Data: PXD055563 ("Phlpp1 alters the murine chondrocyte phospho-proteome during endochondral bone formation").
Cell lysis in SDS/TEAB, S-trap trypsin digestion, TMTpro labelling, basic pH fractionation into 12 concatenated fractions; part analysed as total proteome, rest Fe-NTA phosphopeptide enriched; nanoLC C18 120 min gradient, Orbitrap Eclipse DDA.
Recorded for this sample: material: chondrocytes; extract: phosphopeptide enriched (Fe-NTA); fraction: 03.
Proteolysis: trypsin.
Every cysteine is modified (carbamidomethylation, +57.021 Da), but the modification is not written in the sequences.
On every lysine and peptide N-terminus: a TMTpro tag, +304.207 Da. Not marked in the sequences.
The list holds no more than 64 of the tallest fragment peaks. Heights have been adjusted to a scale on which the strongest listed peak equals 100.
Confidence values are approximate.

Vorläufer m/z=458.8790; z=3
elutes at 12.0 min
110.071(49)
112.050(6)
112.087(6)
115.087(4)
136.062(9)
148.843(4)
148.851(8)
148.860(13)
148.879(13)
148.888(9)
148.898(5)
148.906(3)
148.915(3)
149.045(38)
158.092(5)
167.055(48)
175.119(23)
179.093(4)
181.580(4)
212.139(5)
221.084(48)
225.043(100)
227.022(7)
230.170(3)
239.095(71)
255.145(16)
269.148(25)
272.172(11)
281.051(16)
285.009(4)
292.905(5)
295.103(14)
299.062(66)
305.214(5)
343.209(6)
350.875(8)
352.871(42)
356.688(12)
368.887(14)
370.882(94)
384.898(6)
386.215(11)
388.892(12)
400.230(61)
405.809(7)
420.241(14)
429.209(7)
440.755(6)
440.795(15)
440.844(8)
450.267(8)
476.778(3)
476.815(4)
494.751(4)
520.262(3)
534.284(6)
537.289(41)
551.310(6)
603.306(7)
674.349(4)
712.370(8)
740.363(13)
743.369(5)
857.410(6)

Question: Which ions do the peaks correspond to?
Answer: 175.12 is y1 +R, 272.17 is y2 +P, 343.21 is y3 +A, 400.23 is y4 +G, 537.29 is y5 +H, 269.15 is y5²⁺, 674.35 is y6 +H, 420.24 is b1 +D, 534.28 is b2 +N, 158.09 is y1-NH3, 255.15 is y2-NH3, 520.26 is y5-NH3, 743.37 is y7-H3PO4, 857.41 is y8-H3PO4, 429.21 is y8-H3PO4²⁺, 603.31 is b3-H3PO4, 740.36 is b4-H3PO4, 110.07 is imm. H, 112.09 is imm. R-NH3, 305.21 is cleaved tag

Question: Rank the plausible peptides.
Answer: {"DNS(+79.97)HHGAPR": "99%"}